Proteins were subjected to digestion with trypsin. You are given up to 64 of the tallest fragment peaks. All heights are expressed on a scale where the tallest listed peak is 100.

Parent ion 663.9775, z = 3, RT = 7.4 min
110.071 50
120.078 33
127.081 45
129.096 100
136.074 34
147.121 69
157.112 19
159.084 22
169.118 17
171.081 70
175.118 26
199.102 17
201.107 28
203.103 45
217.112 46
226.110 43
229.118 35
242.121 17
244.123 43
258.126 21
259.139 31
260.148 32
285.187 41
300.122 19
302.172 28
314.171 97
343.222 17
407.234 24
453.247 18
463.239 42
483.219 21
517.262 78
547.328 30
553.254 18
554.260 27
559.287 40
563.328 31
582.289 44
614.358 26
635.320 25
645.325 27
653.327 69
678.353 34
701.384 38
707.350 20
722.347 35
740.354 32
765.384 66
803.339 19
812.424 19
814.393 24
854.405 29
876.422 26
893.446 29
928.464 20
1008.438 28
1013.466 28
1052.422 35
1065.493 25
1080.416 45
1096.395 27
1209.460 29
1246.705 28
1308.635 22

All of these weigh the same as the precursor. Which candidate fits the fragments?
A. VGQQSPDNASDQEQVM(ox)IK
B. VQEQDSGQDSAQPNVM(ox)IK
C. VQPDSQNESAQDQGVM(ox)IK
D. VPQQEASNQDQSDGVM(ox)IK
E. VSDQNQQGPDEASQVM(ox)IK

D fits best. Number of matched b and y ions: 1 for A, 1 for B, 2 for C, 10 for D and 1 for E.

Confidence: 0.98
Peak assignments:
y3	407.234
y5	563.328
y6	678.353
y7	765.384
y8	893.446
b4	453.247
b5	582.289
b6	653.327
b7	740.354
b8	854.405
y6-64	614.358
y7-64	701.384
y8-17	876.422
b6-18	635.320
b7-18	722.347
int PQQE	483.219
int PQQEA	554.260